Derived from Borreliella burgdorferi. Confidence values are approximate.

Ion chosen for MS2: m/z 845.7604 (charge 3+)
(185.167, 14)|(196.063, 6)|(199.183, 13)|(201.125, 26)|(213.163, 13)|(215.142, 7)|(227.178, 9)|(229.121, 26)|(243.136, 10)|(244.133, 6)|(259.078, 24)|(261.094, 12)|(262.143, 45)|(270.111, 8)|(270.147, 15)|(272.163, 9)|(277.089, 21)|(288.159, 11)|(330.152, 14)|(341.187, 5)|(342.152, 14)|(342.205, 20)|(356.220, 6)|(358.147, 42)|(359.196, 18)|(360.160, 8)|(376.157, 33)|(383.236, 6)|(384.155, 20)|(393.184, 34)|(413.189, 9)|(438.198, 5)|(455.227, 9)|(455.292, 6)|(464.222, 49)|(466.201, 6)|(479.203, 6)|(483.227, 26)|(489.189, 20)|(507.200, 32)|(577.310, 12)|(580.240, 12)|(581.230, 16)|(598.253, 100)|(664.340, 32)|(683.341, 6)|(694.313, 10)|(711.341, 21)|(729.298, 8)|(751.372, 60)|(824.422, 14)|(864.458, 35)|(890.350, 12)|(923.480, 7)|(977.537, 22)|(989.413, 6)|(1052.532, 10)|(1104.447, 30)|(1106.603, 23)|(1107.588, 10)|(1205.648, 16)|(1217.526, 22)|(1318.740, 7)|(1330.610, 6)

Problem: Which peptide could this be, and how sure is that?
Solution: EM[+15.9949]VMPGDNVDIIVELISSIAMDK (95%)

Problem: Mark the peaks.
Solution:
mz,ion
185.17,int(IV-CO)
199.18,int(II-CO)
201.13,int(IS)
213.16,int(IV)
215.14,int(EL-CO)
227.18,int(II)
229.12,int(DI)
243.14,int(EL)
244.13,y2-H2O+
259.08,b2-H2O+
262.14,y2+
270.11,int(PGD)
270.15,int(ISS-H2O)
272.16,int(SIA)
277.09,b2+
288.16,int(ISS)
342.21,int(DII)
356.22,int(ELI)
358.15,b3-H2O+
359.20,int(SSIA)
376.16,b3+
384.16,int(PGDN)
393.18,y3+
455.29,int(IIVE)
464.22,y4+
479.20,a4+
483.23,int(PGDNV)
489.19,b4-H2O+
507.20,b4+
577.31,y5+
598.25,int(PGDNVD)
664.34,y6+
751.37,y7+
824.42,parent-CH4SO+++
864.46,y8+
890.35,b8+
977.54,y9+
989.41,b9+
1104.45,b10+
1205.65,y11+
1217.53,b11+
1318.74,y12+
1330.61,b12+

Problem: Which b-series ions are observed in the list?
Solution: b2, b3, b4, b8, b9, b10, b11 and b12.

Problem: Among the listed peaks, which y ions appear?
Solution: y2, y3, y4, y5, y6, y7, y8, y9, y11 and y12.

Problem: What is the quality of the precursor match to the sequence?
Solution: The deviation from the calculated m/z of 845.7512 is +10.9 ppm.